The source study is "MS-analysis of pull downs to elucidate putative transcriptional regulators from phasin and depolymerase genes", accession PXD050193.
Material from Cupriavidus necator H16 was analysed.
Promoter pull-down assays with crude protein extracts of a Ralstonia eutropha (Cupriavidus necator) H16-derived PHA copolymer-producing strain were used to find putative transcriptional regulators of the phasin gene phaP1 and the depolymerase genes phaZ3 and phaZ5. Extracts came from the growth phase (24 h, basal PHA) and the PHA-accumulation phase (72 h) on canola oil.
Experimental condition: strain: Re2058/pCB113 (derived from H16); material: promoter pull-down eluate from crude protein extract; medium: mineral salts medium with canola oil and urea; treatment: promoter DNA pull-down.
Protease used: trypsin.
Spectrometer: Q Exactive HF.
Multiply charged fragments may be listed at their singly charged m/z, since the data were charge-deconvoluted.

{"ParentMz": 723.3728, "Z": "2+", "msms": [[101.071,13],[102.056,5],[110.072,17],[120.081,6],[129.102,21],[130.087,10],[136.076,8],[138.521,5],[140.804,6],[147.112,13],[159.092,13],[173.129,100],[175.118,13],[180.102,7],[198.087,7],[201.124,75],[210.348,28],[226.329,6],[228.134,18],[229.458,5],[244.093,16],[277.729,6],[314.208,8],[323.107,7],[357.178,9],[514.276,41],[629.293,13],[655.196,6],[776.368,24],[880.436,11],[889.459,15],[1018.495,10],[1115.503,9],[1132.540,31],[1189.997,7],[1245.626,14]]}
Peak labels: 101.071 immonium Q, 102.056 immonium E, 120.081 immonium F, 173.129 a_2, 175.118 y_1, 201.124 b_2, 228.134 int(IN), 244.093 int(NE), 314.208 b_3, 357.178 int(INE), 514.276 y_5, 629.293 y_6, 776.368 y_7, 889.459 y_8, 1018.495 y_9, 1115.503 y_10-NH3, 1132.540 y_10, 1245.626 y_11
Possible peptides:
1. TVINELFDGGPQR 99%
Error: +0.0 ppm
Explained intensity: 70%
Organism: Cupriavidus necator
Precursor neutral mass: 1444.731 Da
Residues the ladder does not order: T1-V2, G9-Q12